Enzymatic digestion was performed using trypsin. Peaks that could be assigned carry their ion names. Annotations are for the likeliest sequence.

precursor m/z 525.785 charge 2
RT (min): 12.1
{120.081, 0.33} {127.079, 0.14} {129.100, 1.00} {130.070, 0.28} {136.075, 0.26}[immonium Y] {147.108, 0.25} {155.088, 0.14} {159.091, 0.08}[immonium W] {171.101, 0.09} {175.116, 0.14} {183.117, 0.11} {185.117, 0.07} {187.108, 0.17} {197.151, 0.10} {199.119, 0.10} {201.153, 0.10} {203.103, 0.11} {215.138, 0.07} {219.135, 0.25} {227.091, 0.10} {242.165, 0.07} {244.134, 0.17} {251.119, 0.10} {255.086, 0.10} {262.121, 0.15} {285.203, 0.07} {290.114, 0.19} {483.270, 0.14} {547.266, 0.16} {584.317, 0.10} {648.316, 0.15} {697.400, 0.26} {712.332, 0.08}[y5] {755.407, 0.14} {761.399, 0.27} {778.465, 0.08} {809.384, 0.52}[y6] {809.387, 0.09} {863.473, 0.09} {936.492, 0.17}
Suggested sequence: KLPSYWEK (90%)
Modified residues: none; Calculated monoisotopic mass: 1049.5546 Da; Explained intensity: 13%; Backbone bonds with an ion: 2 of 7